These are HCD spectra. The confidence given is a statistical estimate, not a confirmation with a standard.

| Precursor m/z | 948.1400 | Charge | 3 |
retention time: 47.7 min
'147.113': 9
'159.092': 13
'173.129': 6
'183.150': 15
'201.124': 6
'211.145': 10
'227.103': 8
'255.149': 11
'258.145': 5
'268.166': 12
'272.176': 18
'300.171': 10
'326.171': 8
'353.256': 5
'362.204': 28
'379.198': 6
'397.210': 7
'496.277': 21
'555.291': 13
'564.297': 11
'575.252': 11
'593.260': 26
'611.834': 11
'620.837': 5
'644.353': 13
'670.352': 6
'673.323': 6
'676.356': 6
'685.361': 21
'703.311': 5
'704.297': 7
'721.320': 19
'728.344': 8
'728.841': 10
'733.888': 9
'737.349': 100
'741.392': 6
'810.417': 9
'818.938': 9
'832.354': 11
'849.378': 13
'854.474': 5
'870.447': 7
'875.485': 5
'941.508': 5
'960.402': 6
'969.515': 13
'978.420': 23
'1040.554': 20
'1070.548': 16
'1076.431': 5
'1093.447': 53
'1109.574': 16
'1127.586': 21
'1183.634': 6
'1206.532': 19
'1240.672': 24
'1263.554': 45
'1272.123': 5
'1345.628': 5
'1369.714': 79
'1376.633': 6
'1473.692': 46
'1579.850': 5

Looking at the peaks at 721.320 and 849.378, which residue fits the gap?
The step is 128.058; glutamine (Q) has residue mass 128.059 and matches it.

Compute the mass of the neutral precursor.
2841.398 Da, calculated as (m/z − 1.00728) × 3.

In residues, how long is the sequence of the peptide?
Residue count: 25.

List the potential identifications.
{"WLSTRPEVASIEPLGLDEQQC(cam)SQKA": 0.98}

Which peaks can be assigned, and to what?
593.260 [y5]; 721.320 [y6]; 849.378 [y7]; 978.420 [y8]; 1093.447 [y9]; 1206.532 [y10]; 1263.554 [y11]; 1376.633 [y12]; 1473.692 [y13]; 737.349 [y13 2+]; 1272.123 [y23 2+]; 300.171 [b2]; 644.353 [b5]; 741.392 [b6]; 870.447 [b7]; 969.515 [b8]; 1040.554 [b9]; 1127.586 [b10]; 564.297 [b10 2+]; 1240.672 [b11]; 620.837 [b11 2+]; 1369.714 [b12]; 685.361 [b12 2+]; 733.888 [b13 2+]; 1579.850 [b14]; 818.938 [b15 2+]; 875.485 [b16 2+]; 201.124 [y2-NH3]; 575.252 [y5-H2O]; 703.311 [y6-H2O]; 704.297 [y6-NH3]; 832.354 [y7-NH3]; 960.402 [y8-H2O]; 1076.431 [y9-NH3]; 728.344 [y13-H2O 2+]; 728.841 [y13-NH3 2+]; 362.204 [b6-H2O 2+]; 1109.574 [b10-H2O]; 555.291 [b10-H2O 2+]; 611.834 [b11-H2O 2+]; 676.356 [b12-H2O 2+]; 810.417 [b15-NH3 2+]; 272.176 [a2]; 183.150 [internal-PL-CO]; 211.145 [internal-PL]; 227.103 [internal-PE]; 258.145 [internal-VAS]; 268.166 [internal-PLG]; 326.171 [internal-PEV]; 397.210 [internal-PEVA]; 496.277 [internal-PLGLD]; 159.092 [immonium W]

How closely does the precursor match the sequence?
A theoretical m/z of 948.1395 puts the error at +0.5 ppm.

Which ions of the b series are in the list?
b2, b5, b6, b7, b8, b9, b10, b11, b12, b13, b14, b15 and b16.

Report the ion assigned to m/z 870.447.
m/z: 870.447 | Ion: b7 | Description: the first 7 residues (WLSTRPE), charge 1+

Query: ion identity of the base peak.
The peak at m/z 737.349 is y13 2+: the last 13 residues (PLGLDEQQCSQKA), charge 2+.